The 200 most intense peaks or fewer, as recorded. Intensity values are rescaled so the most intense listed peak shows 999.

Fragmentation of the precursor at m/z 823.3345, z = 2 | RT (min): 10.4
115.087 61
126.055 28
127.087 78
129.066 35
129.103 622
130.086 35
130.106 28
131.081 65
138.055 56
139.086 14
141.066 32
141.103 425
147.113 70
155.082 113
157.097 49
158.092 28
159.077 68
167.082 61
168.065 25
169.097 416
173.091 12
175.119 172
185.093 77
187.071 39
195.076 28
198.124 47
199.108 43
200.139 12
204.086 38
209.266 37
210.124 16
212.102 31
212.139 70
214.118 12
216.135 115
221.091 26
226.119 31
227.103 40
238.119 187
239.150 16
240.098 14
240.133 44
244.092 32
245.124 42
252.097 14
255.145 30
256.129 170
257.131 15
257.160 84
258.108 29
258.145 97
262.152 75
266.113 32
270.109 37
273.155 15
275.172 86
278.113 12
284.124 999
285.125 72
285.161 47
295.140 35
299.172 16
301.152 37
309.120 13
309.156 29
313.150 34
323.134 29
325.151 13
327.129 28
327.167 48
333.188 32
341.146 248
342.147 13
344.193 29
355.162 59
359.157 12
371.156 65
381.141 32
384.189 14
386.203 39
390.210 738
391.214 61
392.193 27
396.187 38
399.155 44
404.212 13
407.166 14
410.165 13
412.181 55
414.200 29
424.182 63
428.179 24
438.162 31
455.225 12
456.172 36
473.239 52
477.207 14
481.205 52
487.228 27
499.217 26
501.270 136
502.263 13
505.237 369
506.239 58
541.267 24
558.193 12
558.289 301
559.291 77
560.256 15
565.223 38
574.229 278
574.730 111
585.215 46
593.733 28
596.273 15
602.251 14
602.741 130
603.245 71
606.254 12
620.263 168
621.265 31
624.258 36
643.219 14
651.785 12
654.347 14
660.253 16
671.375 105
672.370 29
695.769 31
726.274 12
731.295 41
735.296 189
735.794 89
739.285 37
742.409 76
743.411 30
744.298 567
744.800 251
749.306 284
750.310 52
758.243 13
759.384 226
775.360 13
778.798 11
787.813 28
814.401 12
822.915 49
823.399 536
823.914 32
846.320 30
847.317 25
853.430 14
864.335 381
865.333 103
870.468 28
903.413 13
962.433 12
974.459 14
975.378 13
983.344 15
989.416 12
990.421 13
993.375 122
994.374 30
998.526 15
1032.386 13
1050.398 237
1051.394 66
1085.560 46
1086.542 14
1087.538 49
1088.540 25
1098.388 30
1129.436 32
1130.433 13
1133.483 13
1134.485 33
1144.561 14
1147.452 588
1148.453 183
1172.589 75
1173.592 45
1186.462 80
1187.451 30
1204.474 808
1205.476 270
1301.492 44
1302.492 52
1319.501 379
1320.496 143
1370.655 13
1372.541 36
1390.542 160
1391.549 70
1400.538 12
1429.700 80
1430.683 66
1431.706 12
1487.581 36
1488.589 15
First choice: ASPADGPGEDEDDGASR, 99%
Molecular formula: C63H96N20O32
Calculated mass: 1644.6500 Da
Precursor error: +2.7 ppm
Cleavages seen: 16 of 16
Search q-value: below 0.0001
Taxon: Felis catus
Order not shown by the fragments: none
Assignments: y1 (175.119) | y2 (262.152) | y3 (333.188) | y4 (390.210) | y5 (505.237) | y6 (620.263) | y7 (749.306) | y8 (864.335) | y9 (993.375) | y10 (1050.398) | y11 (1147.452) | y11(2+) (574.229) | y12 (1204.474) | y12(2+) (602.741) | y13 (1319.501) | y13(2+) (660.253) | y14 (1390.542) | y14(2+) (695.769) | y15 (1487.581) | y15(2+) (744.298) | y16(2+) (787.813) | b2 (159.077) | b3 (256.129) | b4 (327.167) | b6 (499.217) | b7 (596.273) | y1-NH3 (158.092) | y2-NH3 (245.124) | y5-H2O (487.228) | y6-H2O (602.251) | y7-H2O (731.295) | y8-H2O (846.320) | y10-H2O (1032.386) | y11-H2O (1129.436) | y11-H2O(2+) (565.223) | y12-H2O (1186.462) | y12-NH3 (1187.451) | y12-H2O(2+) (593.733) | y13-H2O (1301.492) | y15-H2O(2+) (735.296) | b2-H2O (141.066) | b3-H2O (238.119) | b4-H2O (309.156) | b5-H2O (424.182) | b6-H2O (481.205) | a2 (131.081) | a4 (299.172) | int GP-CO (127.087) | int GA (129.066) | int PA-CO (141.103) | int GP (155.082) | int SP-CO (157.097) | int SP-H2O (167.082) | int PA (169.097) | int SP (185.093) | int AD (187.071) | int GPG (212.102) | int ADG (244.092) | int DGP (270.109) | int PAD (284.124) | int DGPG (327.129) | int PADG (341.146) | int SPAD (371.156) | int PGEDED (643.219) | b3 13C (257.131) | int PAD 13C (285.125) | int PADG 13C (342.147) | y4 13C (391.214) | y5 13C (506.239) | y11(2+) 13C (574.730) | y12(2+) 13C (603.245) | y6 13C (621.265) | y15-H2O(2+) 13C (735.794) | y15(2+) 13C (744.800) | y7 13C (750.310) | y8-H2O 13C (847.317) | y8 13C (865.333) | y9 13C (994.374) | y10 13C (1051.394) | y11-H2O 13C (1130.433) | y11 13C (1148.453) | y12 13C (1205.476) | y13-H2O 13C (1302.492) | y13 13C (1320.496) | y14 13C (1391.549) | y15 13C (1488.589)

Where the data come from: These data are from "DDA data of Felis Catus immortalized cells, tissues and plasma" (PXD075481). Organism(s): Felis catus. Digestion enzyme: trypsin. Instrument used: Q Exactive HF. Fragmentation used: HCD.